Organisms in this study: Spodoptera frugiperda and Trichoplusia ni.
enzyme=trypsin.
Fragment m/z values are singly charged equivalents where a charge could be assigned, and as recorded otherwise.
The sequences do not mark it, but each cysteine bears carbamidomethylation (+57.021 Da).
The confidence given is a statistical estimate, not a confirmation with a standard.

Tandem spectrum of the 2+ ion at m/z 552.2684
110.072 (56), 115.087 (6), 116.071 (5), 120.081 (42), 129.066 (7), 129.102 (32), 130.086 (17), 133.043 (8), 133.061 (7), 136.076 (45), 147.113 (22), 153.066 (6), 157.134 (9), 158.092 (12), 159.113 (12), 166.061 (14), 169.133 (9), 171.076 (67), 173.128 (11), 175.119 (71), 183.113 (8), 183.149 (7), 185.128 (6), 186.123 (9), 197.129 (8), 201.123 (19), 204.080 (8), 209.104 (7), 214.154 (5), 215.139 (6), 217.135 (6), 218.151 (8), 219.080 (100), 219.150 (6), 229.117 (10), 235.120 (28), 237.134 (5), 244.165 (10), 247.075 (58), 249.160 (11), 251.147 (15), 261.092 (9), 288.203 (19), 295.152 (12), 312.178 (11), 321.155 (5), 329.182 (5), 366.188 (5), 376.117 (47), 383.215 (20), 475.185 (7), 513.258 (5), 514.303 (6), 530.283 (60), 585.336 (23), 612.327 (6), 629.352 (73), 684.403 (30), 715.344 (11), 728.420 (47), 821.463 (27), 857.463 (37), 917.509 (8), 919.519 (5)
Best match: DMEVVFAHR
Confidence: very high, 99%
Other contenders: none
Mods: none
Theoretical neutral mass: 1102.5230 Da
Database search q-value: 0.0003
Marked peaks:
110.072 56 immonium H
115.087 6 ?
116.071 5 ?
120.081 42 immonium F
129.066 7 ?
129.102 32 ?
130.086 17 ?
133.043 8 ?
133.061 7 ?
136.076 45 ?
147.113 22 ?
153.066 6 ?
157.134 9 ?
158.092 12 y1-NH3
159.113 12 ?
166.061 14 ?
169.133 9 ?
171.076 67 ?
173.128 11 ?
175.119 71 y1
183.113 8 ?
183.149 7 ?
185.128 6 ?
186.123 9 ?
197.129 8 ?
201.123 19 internal EV-CO
204.080 8 ?
209.104 7 internal AH
214.154 5 ?
215.139 6 ?
217.135 6 ?
218.151 8 ?
219.080 100 a2
219.150 6 ?
229.117 10 internal EV
235.120 28 ?
237.134 5 ?
244.165 10 ?
247.075 58 b2
249.160 11 ?
251.147 15 ?
261.092 9 internal ME
288.203 19 ?
295.152 12 y2-NH3
312.178 11 y2
321.155 5 ?
329.182 5 ?
366.188 5 y3-NH3
376.117 47 b3
383.215 20 y3
475.185 7 b4
513.258 5 y4-NH3
514.303 6 ?
530.283 60 y4
585.336 23 ?
612.327 6 y5-NH3
629.352 73 y5
684.403 30 ?
715.344 11 ?
728.420 47 y6
821.463 27 ?
857.463 37 y7
917.509 8 ?
919.519 5 ?